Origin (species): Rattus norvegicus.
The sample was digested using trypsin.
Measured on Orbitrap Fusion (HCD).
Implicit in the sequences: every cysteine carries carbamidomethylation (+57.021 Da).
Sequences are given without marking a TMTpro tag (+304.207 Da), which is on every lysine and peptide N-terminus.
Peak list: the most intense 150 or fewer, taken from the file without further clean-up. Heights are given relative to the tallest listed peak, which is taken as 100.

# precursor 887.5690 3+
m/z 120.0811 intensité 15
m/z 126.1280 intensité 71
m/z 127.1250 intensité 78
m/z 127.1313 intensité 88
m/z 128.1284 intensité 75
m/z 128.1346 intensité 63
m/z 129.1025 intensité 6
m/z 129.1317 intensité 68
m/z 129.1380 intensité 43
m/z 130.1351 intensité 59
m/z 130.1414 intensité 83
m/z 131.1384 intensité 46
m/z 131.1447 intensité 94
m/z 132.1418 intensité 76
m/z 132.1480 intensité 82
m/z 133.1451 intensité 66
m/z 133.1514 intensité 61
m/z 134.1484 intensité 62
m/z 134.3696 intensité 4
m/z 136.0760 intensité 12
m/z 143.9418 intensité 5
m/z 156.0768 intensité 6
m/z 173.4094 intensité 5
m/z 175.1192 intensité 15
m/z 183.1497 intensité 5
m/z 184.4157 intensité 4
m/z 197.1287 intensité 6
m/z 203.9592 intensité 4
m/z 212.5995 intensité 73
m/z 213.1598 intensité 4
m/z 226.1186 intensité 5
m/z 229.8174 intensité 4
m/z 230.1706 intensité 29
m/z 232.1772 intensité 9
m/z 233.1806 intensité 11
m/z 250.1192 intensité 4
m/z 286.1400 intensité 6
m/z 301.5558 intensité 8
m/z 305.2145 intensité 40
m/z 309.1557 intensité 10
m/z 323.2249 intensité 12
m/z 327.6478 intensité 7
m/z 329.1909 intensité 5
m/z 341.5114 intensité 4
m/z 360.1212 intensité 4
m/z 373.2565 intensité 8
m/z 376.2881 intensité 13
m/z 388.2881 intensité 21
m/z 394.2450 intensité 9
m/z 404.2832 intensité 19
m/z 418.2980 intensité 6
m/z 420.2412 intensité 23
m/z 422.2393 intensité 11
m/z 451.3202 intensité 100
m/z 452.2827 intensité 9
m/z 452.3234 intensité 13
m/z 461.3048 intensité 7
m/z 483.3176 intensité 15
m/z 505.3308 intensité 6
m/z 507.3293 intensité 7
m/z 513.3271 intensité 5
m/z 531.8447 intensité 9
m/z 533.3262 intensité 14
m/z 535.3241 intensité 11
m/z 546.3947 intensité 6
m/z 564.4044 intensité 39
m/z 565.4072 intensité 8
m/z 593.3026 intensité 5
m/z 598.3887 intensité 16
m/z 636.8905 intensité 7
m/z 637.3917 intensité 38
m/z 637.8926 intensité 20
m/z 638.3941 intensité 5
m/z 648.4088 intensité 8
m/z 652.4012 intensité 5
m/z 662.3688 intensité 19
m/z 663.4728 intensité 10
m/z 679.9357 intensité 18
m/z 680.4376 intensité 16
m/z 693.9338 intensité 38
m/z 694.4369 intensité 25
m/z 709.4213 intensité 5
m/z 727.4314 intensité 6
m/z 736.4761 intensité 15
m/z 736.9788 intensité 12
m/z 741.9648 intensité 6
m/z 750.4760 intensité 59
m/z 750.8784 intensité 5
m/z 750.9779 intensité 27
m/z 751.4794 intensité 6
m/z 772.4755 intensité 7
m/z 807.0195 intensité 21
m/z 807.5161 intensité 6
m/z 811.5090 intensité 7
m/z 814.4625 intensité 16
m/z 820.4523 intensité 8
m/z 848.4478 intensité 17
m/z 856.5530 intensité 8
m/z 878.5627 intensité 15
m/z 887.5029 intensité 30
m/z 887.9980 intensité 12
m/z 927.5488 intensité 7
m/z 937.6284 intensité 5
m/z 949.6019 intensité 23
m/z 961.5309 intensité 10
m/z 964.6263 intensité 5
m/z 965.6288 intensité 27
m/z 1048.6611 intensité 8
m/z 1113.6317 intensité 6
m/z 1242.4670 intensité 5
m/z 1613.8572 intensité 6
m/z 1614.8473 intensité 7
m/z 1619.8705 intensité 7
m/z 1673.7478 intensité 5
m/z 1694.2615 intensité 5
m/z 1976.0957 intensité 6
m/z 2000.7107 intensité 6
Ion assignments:
451.3202: y(1)
564.4044: y(2)
663.4728: y(3)
878.5627: y(6)
949.6019: y(7)
1048.6611: y(8)
420.2412: b(1)
533.3262: b(2)
965.6288: b(3)
483.3176: b(3)(2+)
531.8447: b(4)(2+)
637.3917: b(6)(2+)
693.9338: b(7)(2+)
750.4760: b(8)(2+)
807.0195: b(9)(2+)
856.5530: b(10)(2+)
546.3947: y(2)-H2O
741.9648: b(8)-NH3(2+)
505.3308: a(2)
937.6284: a(3)
213.1598: internal-LV
309.1557: internal-PPN
422.2393: internal-PPNL
535.3241: internal-PPNLL
648.4088: internal-PPNLLL
305.2145: cleaved tag
126.1280: reporter ion
127.1250: reporter ion
127.1313: reporter ion
128.1284: reporter ion
128.1346: reporter ion
129.1317: reporter ion
129.1380: reporter ion
130.1351: reporter ion
130.1414: reporter ion
131.1384: reporter ion
131.1447: reporter ion
132.1418: reporter ion
132.1480: reporter ion
133.1451: reporter ion
133.1514: reporter ion
134.1484: reporter ion
452.3234: y(1) 13C
565.4072: y(2) 13C
637.8926: b(6)(2+) 13C
638.3941: b(6)(2+) 13C2
694.4369: b(7)(2+) 13C
750.9779: b(8)(2+) 13C
751.4794: b(8)(2+) 13C2
807.5161: b(9)(2+) 13C
Interpretation: DLKPPNLLLVAGGTVLK
Reliability: 99%
Mods: only the fixed ones; Elemental formula: C105[13C]21H217N23[15N]6O31; Mass error: +1.1 ppm; Matched intensity: 73%; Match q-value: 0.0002; Order not fixed by the main ion series: P5-N6, G12-T14